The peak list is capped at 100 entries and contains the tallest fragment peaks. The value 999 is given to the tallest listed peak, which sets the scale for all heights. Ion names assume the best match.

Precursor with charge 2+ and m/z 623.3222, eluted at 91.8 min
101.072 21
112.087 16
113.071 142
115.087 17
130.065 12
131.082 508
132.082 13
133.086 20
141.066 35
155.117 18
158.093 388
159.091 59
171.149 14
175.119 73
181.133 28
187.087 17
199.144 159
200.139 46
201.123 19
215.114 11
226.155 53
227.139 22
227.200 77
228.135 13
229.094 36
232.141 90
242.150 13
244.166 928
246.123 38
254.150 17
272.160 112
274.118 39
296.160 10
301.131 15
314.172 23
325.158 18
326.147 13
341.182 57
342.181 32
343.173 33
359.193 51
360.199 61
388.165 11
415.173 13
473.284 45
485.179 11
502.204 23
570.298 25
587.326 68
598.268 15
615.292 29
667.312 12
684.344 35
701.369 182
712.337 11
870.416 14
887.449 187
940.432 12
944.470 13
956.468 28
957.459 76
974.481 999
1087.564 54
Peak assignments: 175.119 is y1 +R | 232.141 is y2 +G | 360.199 is y3 +Q | 473.284 is y4 +L | 587.326 is y5 +N | 701.369 is y6 +N | 887.449 is y7 +W | 974.481 is y8 +S | 1087.564 is y9 +I | 272.160 is b2 +(cam)-TI | 359.193 is b3 +S | 158.093 is y1-NH3 | 215.114 is y2-NH3 | 343.173 is y3-NH3 | 570.298 is y5-NH3 | 684.344 is y6-NH3 | 870.416 is y7-NH3 | 956.468 is y8-H2O | 957.459 is y8-NH3 | 254.150 is b2-H2O | 341.182 is b3-H2O | 131.082 is a1 | 244.166 is a2 | 200.139 is int(NL-CO) | 201.123 is int(IS) | 228.135 is int(NL) | 229.094 is int(NN) | 242.150 is int(LQ) | 246.123 is int(SW-CO) | 274.118 is int(SW) | 301.131 is int(WN) | 415.173 is int(WNN) | 502.204 is int(SWNN) | 101.072 is immonium Q | 112.087 is immonium R-NH3 | 159.091 is immonium W
Suggested sequence: (cam)-TISWNNLQGR
Posterior probability: 85%
Lower-ranked matches: anything else, probability 15%
Formula: C53H84N18O17 | Calculated monoisotopic mass: 1244.6262 Da | Precursor error: +2.9 ppm | Backbone bonds with an ion: 9 of 9 | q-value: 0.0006 | Measured neutral mass: 1244.630 Da

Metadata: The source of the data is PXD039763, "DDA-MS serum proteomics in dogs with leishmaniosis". Species: Canis lupus familiaris. Sample details: material: serum; extract: SCX elution 100 mM NH4HCO3. Protein cleavage by trypsin. Acquisition was done on Q Exactive.